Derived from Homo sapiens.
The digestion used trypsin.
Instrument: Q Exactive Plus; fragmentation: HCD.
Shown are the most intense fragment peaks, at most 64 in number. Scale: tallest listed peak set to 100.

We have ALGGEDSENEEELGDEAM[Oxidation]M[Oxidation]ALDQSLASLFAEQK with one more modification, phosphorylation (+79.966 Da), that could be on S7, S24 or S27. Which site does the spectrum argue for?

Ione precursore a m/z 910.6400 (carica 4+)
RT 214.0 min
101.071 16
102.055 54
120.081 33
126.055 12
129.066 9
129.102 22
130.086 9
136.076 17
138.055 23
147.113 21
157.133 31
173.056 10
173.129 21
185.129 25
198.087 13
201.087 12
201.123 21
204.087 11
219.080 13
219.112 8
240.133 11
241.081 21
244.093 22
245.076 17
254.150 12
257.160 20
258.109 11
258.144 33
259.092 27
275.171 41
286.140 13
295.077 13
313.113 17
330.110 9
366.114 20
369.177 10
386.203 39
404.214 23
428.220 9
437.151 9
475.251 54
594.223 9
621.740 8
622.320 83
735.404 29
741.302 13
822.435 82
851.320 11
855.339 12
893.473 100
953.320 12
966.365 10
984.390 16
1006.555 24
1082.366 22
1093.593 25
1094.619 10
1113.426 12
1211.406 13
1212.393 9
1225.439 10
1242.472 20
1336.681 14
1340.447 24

Fits S7, not S24: b(10) at 1082.366, y(10) at 1093.593 and b(12) at 1340.447. When tested against y(7) at 822.435, y(8) at 893.473 and y(10) at 1093.593, the placement at S7 holds and the placement at S27 does not. site: S7 | peptide: ALGGEDS[Phospho]ENEEELGDEAM[Oxidation]M[Oxidation]ALDQSLASLFAEQK.

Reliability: 0.99
Ion assignments:
immonium Q 101.07
immonium E 102.06
immonium F 120.08
y(1)-H2O 129.10
y(1)-NH3 130.09
y(1) 147.11
a(2) 157.13
internal GD 173.06
internal SL-CO 173.13
b(2) 185.13
internal EA 201.09
internal SL 201.12
internal AM[Oxidation] 219.08
internal FA 219.11
internal EE-H2O 241.08
internal EN 244.09
internal ED 245.08
y(2)-H2O 257.16
internal EQ 258.11
y(2)-NH3 258.14
internal EE 259.09
y(2) 275.17
internal LGD 286.14
internal M[Oxidation]M[Oxidation] 295.08
internal AM[Oxidation]M[Oxidation] 366.11
y(3)-H2O 386.20
y(3) 404.21
internal AM[Oxidation]M[Oxidation]A 437.15
y(4) 475.25
y(5) 622.32
y(6) 735.40
b(8)-H3PO4 741.30
y(7) 822.44
y(8) 893.47
b(9) 953.32
b(10)-H3PO4 984.39
y(9) 1006.56
b(10) 1082.37
y(10) 1093.59
b(11)-H3PO4 1113.43
b(11) 1211.41
b(12)-H3PO4 1242.47
y(12) 1336.68
b(12) 1340.45